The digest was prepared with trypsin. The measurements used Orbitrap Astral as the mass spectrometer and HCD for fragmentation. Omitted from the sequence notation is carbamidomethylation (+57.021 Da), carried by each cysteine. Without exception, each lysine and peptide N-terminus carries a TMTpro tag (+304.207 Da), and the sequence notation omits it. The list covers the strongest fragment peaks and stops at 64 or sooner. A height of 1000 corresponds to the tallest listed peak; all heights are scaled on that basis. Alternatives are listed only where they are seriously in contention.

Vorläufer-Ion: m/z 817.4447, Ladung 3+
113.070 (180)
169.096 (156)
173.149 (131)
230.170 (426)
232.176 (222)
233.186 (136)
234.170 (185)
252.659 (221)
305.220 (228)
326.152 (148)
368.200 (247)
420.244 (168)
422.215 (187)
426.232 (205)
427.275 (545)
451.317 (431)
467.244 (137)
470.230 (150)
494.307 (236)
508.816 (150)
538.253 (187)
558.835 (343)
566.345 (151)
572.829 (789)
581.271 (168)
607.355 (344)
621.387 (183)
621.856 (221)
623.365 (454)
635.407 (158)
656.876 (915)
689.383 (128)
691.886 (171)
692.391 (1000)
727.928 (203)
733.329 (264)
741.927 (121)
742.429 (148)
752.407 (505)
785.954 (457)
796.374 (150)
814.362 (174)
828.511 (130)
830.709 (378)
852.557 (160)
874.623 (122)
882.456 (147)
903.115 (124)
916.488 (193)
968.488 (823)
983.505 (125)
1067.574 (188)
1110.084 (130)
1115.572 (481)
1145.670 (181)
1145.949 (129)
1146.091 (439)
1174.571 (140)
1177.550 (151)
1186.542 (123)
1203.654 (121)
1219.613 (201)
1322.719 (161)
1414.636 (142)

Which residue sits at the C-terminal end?
Lysine, K.

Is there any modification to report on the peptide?
Yes, the peptide carries deamidation on Q11.

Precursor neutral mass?
Take the m/z, subtract 1.00728, multiply what remains by 3, and you get 2449.312 Da.

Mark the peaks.
451.317 [y1+ +K]; 566.345 [y2+ +D]; 623.365 [y3+ +G]; 752.407 [y4+ +Q[+0.9840]]; 968.488 [y6+ +SE]; 1067.574 [y7+ +V]; 420.244 [b1+ +D]; 852.557 [b2+ +K]; 572.829 [b4++ +YE]; 656.876 [b6++ +PA]; 692.391 [b7++ +A]; 741.927 [b8++ +V]; 368.200 [y4-NH3++]; 426.232 [PAAVS internal]; 742.429 [b8++ isotope]

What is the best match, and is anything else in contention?
DKYEPAAVSEQ[+0.9840]GDK
P(correct): 0.99